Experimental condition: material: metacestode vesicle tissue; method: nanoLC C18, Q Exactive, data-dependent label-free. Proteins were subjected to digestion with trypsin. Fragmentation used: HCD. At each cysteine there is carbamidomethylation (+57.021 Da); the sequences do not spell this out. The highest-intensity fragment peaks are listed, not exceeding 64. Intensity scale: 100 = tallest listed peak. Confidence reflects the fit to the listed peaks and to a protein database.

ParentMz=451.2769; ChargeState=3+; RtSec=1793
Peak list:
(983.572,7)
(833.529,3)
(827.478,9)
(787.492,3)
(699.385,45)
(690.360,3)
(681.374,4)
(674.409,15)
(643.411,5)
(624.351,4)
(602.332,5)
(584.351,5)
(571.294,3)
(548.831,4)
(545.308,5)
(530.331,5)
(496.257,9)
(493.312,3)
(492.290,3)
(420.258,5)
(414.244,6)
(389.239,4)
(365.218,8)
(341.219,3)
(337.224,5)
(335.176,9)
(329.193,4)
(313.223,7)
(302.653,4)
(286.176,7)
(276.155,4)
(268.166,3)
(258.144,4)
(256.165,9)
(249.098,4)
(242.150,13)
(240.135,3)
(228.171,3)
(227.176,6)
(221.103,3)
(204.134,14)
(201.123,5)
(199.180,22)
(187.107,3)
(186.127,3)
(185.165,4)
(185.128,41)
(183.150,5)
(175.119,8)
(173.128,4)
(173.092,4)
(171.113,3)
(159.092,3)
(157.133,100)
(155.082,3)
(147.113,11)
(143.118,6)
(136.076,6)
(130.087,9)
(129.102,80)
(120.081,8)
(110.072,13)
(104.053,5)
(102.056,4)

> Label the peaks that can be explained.
y1+ 147.113
y2+ 204.134
y3+ 335.176
y5+ 545.308
y6+ 602.332
y7+ 699.385
y8+ 827.478
y8++ 414.244
y10+ 983.572
y10++ 492.290
y11++ 548.831
y12++ 584.351
b2+ 185.128
b3+ 256.165
y1-H2O+ 129.102
y1-NH3+ 130.087
y2-NH3+ 187.107
a2+ 157.133
a3+ 228.171
int(LG-CO) 143.118
int(PG) 155.082
int(LG) 171.113
int(ALG) 242.150
int(GPL) 268.166
int(ALGV) 341.219
int(PGPL) 365.218
int(PGPLM) 496.257
Imm-M 104.053

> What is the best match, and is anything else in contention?
* AIALGVKPGPLMGK - 0.99